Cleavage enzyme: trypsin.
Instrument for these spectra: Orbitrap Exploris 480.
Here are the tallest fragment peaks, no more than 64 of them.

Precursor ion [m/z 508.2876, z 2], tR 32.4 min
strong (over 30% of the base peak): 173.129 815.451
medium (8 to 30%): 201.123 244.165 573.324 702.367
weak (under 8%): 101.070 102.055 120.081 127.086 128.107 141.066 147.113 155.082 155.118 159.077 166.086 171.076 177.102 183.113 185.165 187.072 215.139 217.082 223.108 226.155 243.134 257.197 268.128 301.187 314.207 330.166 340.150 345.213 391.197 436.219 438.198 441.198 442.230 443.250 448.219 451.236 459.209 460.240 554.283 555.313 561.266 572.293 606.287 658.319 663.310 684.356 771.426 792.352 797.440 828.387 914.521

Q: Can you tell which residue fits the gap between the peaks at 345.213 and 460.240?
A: The peaks are 115.027 apart, matching asparagine (N) with deamidation with residue mass 115.027.

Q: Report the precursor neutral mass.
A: Computed: 1014.561 Da. Method: (m/z − 1.00728) × 2.

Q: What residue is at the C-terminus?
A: K = lysine.

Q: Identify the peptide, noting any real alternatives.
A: TVIEIN(+0.98)TPK (0.99)

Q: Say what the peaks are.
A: immonium E (102.055), y1 (147.113), a2 (173.129), b2-H2O (183.113), b2 (201.123), int IE-CO (215.139), int N(+0.98)T (217.082), y2-H2O (226.155), int IE (243.134), y2 (244.165), b3 (314.207), int IN(+0.98)T (330.166), y3 (345.213), y4-H2O (442.230), b4 (443.250), int EIN(+0.98)T (459.209), y4 (460.240), y5-H2O (555.313), y5 (573.324), y6-H2O (684.356), y6 (702.367), y7-H2O (797.440), y7 (815.451), y8 (914.521)